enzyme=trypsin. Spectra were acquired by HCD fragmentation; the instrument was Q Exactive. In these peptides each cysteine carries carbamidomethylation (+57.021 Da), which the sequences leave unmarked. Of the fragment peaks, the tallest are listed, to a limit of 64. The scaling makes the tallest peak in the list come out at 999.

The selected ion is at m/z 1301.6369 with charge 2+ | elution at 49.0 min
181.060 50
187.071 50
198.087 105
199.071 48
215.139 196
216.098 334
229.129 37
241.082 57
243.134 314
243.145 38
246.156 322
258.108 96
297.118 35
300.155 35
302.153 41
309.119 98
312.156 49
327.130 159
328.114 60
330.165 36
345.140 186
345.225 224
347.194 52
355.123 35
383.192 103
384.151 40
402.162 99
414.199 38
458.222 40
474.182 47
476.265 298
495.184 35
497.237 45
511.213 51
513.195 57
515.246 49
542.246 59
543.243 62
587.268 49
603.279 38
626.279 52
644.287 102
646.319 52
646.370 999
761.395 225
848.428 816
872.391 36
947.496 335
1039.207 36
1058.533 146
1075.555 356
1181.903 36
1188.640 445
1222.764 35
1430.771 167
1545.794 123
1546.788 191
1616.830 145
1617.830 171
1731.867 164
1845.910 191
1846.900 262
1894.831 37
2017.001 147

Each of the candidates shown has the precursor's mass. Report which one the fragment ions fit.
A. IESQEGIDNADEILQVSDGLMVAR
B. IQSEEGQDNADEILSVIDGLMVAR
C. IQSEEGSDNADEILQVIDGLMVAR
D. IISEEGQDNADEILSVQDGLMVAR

A

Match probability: 99%
Annotation: 246.16 is y2, 345.23 is y3, 476.27 is y4, 646.37 is y6, 761.40 is y7, 848.43 is y8, 947.50 is y9, 1075.56 is y10, 1188.64 is y11, 1430.77 is y13, 1545.79 is y14, 1616.83 is y15, 1845.91 is y17, 243.13 is b2, 330.17 is b3, 458.22 is b4, 587.27 is b5, 644.29 is b6, 872.39 is b8, 229.13 is y2-17, 1058.53 is y10-17, 312.16 is b3-18, 626.28 is b6-18, 215.14 is a2, 187.07 is int EG, 198.09 is int SQ-18, 216.10 is int SQ, 258.11 is int QE, 300.16 is int EGI, 302.15 is int GLM, 327.13 is int ESQ-18, 345.14 is int ESQ, 402.16 is int SQEG, 414.20 is int IDNA, 474.18 is int ESQE, 1546.79 is y14 M+1, 1617.83 is y15 M+1, 1846.90 is y17 M+1